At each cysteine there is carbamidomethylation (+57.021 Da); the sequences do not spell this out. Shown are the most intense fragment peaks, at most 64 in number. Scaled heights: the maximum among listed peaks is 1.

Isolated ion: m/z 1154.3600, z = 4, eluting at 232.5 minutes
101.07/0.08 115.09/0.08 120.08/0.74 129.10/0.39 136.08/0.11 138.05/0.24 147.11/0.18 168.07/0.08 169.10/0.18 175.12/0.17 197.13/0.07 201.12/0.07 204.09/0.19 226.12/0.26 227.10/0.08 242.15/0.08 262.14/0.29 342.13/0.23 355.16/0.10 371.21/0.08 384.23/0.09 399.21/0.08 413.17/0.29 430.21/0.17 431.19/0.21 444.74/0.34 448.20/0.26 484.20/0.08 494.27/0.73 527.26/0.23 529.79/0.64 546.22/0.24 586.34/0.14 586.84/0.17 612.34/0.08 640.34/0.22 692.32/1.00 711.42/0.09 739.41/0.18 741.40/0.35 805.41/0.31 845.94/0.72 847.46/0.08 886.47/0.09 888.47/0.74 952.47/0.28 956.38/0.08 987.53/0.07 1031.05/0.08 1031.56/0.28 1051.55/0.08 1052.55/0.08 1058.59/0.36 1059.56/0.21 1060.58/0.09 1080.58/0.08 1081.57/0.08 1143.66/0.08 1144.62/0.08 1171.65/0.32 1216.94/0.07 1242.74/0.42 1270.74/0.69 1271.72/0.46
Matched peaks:
147.11	y1 +K
262.14	y2 +D
448.20	y4 +AD
692.32	y6 +PF
805.41	y7 +L
952.47	y8 +F
1051.55	y9 +V
845.94	y15(2+)
384.23	b3 +RNI
741.40	b6 +PPY
371.21	b6(2+)
888.47	b7 +F
444.74	b7(2+)
987.53	b8 +V
494.27	b8(2+)
1058.59	b9 +A
529.79	b9(2+)
1171.65	b10 +L
586.34	b10(2+)
1270.74	b11 +V
129.10	y1-H2O
739.41	b13-H2O(2+)
1143.66	a10
1242.74	a11
197.13	int VP
201.12	int VT
226.12	int PQ
242.15	int IQ
355.16	int PQE
430.21	int PGFQ
431.19	int PFAD
484.20	int PQEE
527.26	int PPGFQ
546.22	int PFADD
640.34	int PPGFQL
101.07	immonium Q
120.08	immonium F
136.08	immonium Y
1052.55	y9 iso1
Possible sequences: {"RNIPPYFVALVPQEEELDDQKIQVTPPGFQLVFLPFADDK selected as M+1": 0.85}
PTMs: none
Chemical formula: C216H326N50O62
Theoretical neutral mass: 4612.3894 Da
Explained intensity: 76%
Protein match: X-ray repair cross-complementing protein 6 (XRCC6, P12956)
Position in protein: 404-443
Species: Homo sapiens
Neutral mass: 4613.411 Da (M+1 peak)

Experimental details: Sample source (organism): Homo sapiens. The sample: material: peripheral blood mononuclear cells; treatment: inflammatory stimulation; extract: cytoplasmic protein fraction; method: Q Exactive, shotgun LC-MS/MS. The protease here was trypsin. Fragmentation type: HCD.